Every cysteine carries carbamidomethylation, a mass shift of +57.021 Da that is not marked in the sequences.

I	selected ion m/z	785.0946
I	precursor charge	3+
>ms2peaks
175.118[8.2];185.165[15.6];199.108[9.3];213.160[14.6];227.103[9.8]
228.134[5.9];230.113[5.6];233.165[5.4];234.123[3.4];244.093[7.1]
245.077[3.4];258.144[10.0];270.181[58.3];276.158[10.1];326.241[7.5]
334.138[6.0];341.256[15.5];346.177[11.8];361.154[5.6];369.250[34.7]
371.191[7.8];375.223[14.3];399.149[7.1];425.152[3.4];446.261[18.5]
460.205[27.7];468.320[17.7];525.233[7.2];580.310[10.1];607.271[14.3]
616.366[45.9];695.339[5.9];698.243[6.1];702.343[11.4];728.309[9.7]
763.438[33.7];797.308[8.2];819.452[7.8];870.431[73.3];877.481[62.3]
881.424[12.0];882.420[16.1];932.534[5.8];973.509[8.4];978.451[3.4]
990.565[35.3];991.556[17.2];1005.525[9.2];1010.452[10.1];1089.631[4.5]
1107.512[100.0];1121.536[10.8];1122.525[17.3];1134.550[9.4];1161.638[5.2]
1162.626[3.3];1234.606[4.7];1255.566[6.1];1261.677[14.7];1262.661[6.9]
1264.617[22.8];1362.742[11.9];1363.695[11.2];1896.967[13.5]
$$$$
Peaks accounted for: 185.165 internal VL-CO; 213.160 internal VL; 228.134 internal LN; 258.144 y2-H2O; 270.181 b3; 276.158 y2; 341.256 a4; 346.177 internal VVM[Oxidation]; 361.154 internal VM[Oxidation]N; 369.250 b4; 375.223 y3; 425.152 internal M[Oxidation]NY; 446.261 y4; 468.320 b5; 616.366 y6; 763.438 y7; 877.481 y8; 973.509 b9-H2O; 990.565 y9; 1089.631 y10; 1261.677 y12; 1264.617 b12; 1362.742 y13; 1363.695 b13
Ranked matches:
- GVLVVVM[Oxidation]NYTGDVLNFGLAVEK 90%
Mods: oxidation on M7
Chemical formula: C107H173N25O32S
Calculated mass: 2352.2399 Da
Bonds covered: 13 of 21
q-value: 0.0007
Protein: Dihydroxyacetone kinase (SMACR_02626, A0A8S9A4M4)
Residues: 124-145
Observed mass: 2352.262 Da

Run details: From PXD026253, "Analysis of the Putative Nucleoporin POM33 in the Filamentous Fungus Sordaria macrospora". Organism of origin: Sordaria macrospora. Sample details: material: mycelium; medium: biomalt maize medium (BMM), liquid; time: 3 days growth; extract: anti-TagRFP-T pulldown, in-gel tryptic digest. Digestion protease: trypsin. MS instrument: Q Exactive HF. Where isotope peaks gave a fragment's charge, it was converted to its singly charged m/z.